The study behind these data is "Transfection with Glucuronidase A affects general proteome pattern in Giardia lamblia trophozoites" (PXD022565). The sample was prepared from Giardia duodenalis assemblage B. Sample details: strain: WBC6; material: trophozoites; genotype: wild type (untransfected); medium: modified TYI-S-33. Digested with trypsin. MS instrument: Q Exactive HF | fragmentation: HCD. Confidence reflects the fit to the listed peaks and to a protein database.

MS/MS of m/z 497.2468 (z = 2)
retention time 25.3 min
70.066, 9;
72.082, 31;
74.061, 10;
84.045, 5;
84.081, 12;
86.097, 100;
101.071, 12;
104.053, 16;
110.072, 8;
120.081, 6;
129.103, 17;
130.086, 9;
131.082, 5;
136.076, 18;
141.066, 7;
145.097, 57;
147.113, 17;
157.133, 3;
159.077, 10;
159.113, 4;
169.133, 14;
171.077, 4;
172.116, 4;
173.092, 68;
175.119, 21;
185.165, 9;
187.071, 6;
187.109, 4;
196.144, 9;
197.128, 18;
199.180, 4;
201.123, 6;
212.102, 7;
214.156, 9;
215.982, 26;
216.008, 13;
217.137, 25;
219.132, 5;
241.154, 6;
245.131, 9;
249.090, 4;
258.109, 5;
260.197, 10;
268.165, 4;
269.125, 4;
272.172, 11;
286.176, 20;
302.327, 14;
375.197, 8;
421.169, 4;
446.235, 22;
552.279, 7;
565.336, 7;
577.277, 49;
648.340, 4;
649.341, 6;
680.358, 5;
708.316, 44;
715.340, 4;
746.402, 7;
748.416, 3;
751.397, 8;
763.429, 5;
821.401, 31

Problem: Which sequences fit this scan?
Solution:
- TALMMAAER, confident

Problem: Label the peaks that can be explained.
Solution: a1 = 74.061 | imm E-H2O = 84.045 | imm L/I = 86.097 | imm M = 104.053 | a2 = 145.097 | b2 = 173.092 | y1 = 175.119 | int LM-CO = 217.137 | int LM = 245.131 | b3-H2O = 268.165 | b3 = 286.176 | y3 = 375.197 | y4 = 446.235 | y5 = 577.277 | y6 = 708.316 | y7 = 821.401

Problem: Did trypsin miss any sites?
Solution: It has none.

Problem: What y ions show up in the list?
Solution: y1, y3, y4, y5, y6 and y7.

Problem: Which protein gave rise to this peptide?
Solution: Kinase/ NEK (QR46_0960, A0A132NY57), residues 515 to 523; number of other genes with the same peptide: 1.

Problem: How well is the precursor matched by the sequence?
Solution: The calculated m/z is 497.2464, so the error is +0.7 ppm.